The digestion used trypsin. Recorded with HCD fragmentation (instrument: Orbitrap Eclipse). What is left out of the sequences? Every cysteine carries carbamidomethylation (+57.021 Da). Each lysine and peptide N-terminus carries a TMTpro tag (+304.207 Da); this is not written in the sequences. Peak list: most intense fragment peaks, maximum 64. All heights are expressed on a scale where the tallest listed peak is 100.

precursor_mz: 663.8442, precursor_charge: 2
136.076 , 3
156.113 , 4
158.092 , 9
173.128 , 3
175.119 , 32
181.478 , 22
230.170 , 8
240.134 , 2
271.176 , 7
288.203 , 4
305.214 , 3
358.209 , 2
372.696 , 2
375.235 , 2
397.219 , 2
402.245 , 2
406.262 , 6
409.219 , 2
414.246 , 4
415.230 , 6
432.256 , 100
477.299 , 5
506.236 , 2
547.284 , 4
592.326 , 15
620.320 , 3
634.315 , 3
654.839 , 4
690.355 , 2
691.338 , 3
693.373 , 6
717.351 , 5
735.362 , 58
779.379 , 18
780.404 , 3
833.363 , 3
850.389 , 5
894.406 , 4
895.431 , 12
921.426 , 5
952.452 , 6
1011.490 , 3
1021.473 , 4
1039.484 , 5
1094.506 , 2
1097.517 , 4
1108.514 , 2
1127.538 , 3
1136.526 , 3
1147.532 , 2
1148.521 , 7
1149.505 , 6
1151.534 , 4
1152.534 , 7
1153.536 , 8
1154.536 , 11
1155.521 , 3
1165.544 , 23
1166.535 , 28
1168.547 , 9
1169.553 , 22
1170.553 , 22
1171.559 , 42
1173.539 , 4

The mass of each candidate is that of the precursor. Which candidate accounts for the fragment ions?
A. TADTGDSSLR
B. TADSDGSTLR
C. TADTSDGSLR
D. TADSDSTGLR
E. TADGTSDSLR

Option C.

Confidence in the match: 0.99
Fragment ions: 158.092 y1-NH3, 175.119 y1, 271.176 y2-NH3, 288.203 y2, 305.214 tag ion, 358.209 y3-NH3, 375.235 y3, 406.262 b1, 414.246 y4-H2O, 415.230 y4-NH3, 432.256 y4, 477.299 b2, 547.284 y5, 592.326 b3, 634.315 y6, 654.839 p-H2O^2+, 693.373 b4, 717.351 y7-H2O, 735.362 y7, 780.404 b5, 833.363 y8-NH3, 850.389 y8, 895.431 b6, 921.426 y9, 952.452 b7, 1011.490 a8, 1021.473 b8-H2O, 1039.484 b8
Likely co-fragmented peptide: EDAANNYAR (2+, m/z 664.33): 409.219 y3, 620.320 b3, 779.379 y7, 894.406 y8, 1153.536 b8